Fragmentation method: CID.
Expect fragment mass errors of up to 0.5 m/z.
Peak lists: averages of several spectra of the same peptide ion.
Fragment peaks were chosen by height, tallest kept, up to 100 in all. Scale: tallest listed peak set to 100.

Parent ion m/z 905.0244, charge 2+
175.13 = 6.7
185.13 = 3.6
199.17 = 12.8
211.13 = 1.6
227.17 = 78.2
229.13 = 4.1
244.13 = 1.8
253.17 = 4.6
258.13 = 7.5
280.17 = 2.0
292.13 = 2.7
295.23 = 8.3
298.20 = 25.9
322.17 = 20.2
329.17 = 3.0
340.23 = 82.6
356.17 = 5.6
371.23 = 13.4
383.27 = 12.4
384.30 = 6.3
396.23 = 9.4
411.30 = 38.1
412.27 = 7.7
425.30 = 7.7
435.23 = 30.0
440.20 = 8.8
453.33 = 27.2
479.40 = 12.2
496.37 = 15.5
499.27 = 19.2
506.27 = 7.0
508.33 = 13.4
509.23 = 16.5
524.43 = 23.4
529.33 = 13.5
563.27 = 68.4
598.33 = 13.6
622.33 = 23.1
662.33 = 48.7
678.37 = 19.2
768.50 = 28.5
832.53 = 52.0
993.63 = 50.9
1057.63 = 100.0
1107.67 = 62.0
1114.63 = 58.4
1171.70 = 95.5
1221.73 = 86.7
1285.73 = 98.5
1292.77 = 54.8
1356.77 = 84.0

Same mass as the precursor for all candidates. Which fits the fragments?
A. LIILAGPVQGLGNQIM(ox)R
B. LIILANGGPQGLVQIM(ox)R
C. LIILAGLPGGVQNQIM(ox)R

Answer: B
Totals of matched b and y ions: 11 for A, 17 for B and 11 for C.

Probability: 0.99
Peak identities:
y1	175.13
a2	199.17
b2	227.17
y2	322.17
b3	340.23
a4	425.30
y3	435.23
b4	453.33
a5	496.37
b5-H2O	506.27
b5	524.43
y9 2+	529.33
y4	563.27
y5	662.33
b7-NH3	678.37
y7	832.53
y9	1057.63
y10	1114.63
y11	1171.70
y12	1285.73
y13	1356.77